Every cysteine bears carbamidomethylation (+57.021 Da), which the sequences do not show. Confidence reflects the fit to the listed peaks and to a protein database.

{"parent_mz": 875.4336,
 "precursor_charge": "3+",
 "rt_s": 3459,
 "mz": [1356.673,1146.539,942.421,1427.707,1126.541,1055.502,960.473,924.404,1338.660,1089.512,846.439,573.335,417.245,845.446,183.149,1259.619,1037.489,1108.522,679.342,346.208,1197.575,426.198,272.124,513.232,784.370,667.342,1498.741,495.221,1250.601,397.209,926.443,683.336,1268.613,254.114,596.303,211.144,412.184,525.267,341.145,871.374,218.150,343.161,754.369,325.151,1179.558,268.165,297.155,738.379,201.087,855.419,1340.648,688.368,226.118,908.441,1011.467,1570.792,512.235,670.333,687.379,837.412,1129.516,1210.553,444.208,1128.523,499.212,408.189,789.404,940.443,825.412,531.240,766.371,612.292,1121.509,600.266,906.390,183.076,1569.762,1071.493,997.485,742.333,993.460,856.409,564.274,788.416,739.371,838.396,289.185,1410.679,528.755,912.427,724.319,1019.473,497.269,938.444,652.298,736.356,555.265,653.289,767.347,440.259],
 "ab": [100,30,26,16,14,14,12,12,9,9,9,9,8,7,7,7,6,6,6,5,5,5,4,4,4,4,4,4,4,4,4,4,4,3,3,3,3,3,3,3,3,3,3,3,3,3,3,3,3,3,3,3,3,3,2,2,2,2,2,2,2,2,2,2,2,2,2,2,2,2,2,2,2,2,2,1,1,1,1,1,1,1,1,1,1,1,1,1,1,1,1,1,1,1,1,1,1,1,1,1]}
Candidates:
  EAAATSPDQALAAAPLGEN[Deamidated]GTNGVAGAAK - 85%
  EAAATSPDQALAAAPLGENGTN[Deamidated]GVAGAAK - 15%
Modifications: deamidation on N19
Elemental formula: C109H178N32O43
Calculated monoisotopic mass: 2623.2726 Da
Precursor mass error: +2.4 ppm
Bonds covered: 23 of 28
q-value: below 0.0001
Residues the ladder does not order: E1-A2, P7-Q9, G23-V24, A28-K29
Fragment annotation, taking the likeliest candidate: 1356.673 = y15, 1146.539 = y13, 942.421 = b10, 1427.707 = y16, 1126.541 = b12, 1055.502 = b11, 960.473 = y11, 924.404 = b10-H2O, 1338.660 = y15-H2O, 1089.512 = y12, 573.335 = y7, 417.245 = y5, 845.446 = y10, 183.149 = internal PL-CO, 1259.619 = y14, 1037.489 = b11-H2O, 1108.522 = b12-H2O, 346.208 = y4, 1197.575 = b13, 426.198 = b5-H2O, 272.124 = b3, 513.232 = b6-H2O, 1498.741 = y17, 1250.601 = b14-H2O, 397.209 = internal PLGE, 1268.613 = b14, 254.114 = b3-H2O, 596.303 = internal PDQALA, 211.144 = internal PL, 412.184 = internal PDQA, 525.267 = internal PDQAL, 341.145 = internal PDQ, 871.374 = b9, 218.150 = y2, 343.161 = b4, 325.151 = b4-H2O, 1179.558 = b13-H2O, 268.165 = internal PLG, 201.087 = b2, 512.235 = internal PLGEN[Deamidated], 670.333 = y15-NH3++, 687.379 = y8, 1129.516 = y13-NH3, 444.208 = b5, 1128.523 = y13-H2O, 531.240 = b6, 183.076 = b2-H2O, 1071.493 = y12-H2O, 788.416 = y9, 289.185 = y3, 1410.679 = y16-NH3

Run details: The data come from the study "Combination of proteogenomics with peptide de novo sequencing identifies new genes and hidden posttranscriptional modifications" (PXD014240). This sample is of Sordaria macrospora origin. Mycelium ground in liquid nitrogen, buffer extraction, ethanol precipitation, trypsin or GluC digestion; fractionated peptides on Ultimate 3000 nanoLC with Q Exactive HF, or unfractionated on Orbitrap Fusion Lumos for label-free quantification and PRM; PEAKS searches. The sample: strain: R19027 (wild type); genotype: wild type; genome: PRJNA391581; material: mycelium; time: 7 days; medium: BMM liquid medium; method: trypsin digestion, pH 8. Proteolysis was carried out with trypsin.